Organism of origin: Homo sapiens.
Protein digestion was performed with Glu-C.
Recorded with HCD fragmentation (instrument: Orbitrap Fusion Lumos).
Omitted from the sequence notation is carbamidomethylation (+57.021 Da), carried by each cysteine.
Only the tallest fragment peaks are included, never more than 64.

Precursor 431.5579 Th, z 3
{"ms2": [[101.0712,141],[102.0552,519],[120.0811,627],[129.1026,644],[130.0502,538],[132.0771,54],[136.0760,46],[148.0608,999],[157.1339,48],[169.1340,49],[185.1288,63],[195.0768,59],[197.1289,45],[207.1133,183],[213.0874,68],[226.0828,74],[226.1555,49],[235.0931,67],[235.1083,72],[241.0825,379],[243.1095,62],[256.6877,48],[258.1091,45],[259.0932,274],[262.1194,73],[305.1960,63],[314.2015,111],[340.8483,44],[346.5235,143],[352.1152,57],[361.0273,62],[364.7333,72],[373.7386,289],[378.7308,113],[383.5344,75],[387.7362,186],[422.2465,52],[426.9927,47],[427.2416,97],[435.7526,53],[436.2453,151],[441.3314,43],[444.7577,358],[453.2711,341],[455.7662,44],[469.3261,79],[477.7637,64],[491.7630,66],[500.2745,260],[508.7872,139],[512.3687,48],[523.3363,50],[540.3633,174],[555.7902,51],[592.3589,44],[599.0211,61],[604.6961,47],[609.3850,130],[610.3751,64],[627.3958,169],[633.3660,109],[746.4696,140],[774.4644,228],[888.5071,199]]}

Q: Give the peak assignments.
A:
101.0712,immonium Q
102.0552,immonium E
120.0811,immonium F
130.0502,y1-H2O
148.0608,y1
157.1339,internal-AL-CO
185.1288,internal-AL
207.1133,internal-SF-CO
235.1083,internal-SF
243.1095,internal-NQ
258.1091,internal-QE
259.0932,y2-H2O
262.1194,internal-FN
305.1960,b6-H2O^2
314.2015,b6^2
378.7308,b7-H2O^2
387.7362,b7^2
435.7526,b8-H2O^2
436.2453,b8-NH3^2
441.3314,a4
444.7577,b8^2
469.3261,b4
500.2745,b9-NH3^2
508.7872,b9^2
512.3687,a5
523.3363,b5-NH3
540.3633,b5
609.3850,b6-H2O
610.3751,b6-NH3
627.3958,b6
746.4696,a7
774.4644,b7
888.5071,b8

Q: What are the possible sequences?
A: {"KRALASFNQEE": "99%"}

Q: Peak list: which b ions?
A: b4, b5, b6, b7, b8 and b9.

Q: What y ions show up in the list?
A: y1.

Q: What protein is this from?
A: NKAP-like protein (NKAPL, Q5M9Q1), residues 366 to 376 (shared; other genes: 1).

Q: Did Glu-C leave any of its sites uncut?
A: The chain stayed uncut after E10, which makes 1.